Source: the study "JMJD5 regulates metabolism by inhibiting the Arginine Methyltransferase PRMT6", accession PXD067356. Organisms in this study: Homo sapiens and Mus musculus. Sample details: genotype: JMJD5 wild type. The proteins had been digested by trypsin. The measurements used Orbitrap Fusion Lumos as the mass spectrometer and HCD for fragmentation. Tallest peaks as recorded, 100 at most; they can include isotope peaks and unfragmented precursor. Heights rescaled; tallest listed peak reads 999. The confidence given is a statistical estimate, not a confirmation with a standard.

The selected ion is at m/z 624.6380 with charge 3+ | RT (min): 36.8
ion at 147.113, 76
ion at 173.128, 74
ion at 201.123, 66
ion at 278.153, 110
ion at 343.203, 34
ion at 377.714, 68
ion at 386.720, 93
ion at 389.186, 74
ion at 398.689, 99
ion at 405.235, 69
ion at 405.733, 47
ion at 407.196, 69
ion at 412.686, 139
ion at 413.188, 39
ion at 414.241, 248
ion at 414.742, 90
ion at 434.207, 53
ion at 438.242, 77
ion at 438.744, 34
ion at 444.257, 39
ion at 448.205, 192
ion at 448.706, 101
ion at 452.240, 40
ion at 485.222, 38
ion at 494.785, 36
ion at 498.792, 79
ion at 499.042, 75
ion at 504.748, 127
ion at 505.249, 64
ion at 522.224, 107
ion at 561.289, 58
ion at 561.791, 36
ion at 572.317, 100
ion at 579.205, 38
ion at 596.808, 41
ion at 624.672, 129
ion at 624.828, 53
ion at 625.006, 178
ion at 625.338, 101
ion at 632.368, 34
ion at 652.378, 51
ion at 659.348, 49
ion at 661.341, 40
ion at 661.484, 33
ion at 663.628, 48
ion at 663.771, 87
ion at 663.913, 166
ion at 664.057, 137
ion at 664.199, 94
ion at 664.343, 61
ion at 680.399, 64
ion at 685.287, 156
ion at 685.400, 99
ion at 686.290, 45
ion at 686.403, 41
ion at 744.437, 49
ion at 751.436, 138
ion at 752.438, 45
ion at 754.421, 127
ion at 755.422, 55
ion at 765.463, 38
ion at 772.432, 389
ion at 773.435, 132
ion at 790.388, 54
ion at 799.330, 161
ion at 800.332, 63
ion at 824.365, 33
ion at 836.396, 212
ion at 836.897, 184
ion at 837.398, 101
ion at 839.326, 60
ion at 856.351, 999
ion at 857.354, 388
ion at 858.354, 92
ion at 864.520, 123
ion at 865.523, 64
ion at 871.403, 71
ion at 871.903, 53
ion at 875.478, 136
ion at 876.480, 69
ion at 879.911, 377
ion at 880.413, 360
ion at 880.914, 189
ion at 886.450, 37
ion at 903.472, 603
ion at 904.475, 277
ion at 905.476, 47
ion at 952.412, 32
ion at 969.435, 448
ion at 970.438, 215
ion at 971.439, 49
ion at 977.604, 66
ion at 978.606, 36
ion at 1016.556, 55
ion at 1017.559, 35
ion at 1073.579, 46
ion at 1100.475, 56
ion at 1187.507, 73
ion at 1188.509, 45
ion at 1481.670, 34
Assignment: LSSRIQSMLGNYDEMK
P(correct): 99%
Other contenders: none
Mods: none | Elemental formula: C78H130N22O27S2 | Monoisotopic mass: 1870.8917 Da | Error: +0.2 ppm | Matched intensity: 66% | Cleavages seen: 13 of 15 | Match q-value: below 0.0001 | Precursor neutral mass: 1870.892 Da
Fragment matches:
147.11 y1
173.13 a2
201.12 b2
278.15 y2
343.20 b6++
377.71 b7-H2O++
386.72 b7++
389.19 y3-H2O
407.20 y3
444.26 b4
452.24 b8++
485.22 y8++
522.22 y4
685.29 y5
685.40 b6
686.29 y5 isotope
686.40 b6 isotope
744.44 a7
754.42 b7-H2O
755.42 b7-H2O isotope
772.43 b7
773.44 b7 isotope
799.33 y6
800.33 y6 isotope
836.40 y14++
836.90 y14++ isotope
837.40 y14++ 2nd isotope
839.33 y7-NH3
856.35 y7
857.35 y7 isotope
858.35 y7 2nd isotope
871.40 y15-NH3++
871.90 y15-NH3++ isotope
875.48 a8
876.48 a8 isotope
879.91 y15++
880.41 y15++ isotope
880.91 y15++ 2nd isotope
886.45 b8-NH3
903.47 b8
904.48 b8 isotope
905.48 b8 2nd isotope
952.41 y8-NH3
969.44 y8
970.44 y8 isotope
971.44 y8 2nd isotope
1016.56 b9
1017.56 b9 isotope
1073.58 b10
1100.48 y9
1187.51 y10
1188.51 y10 isotope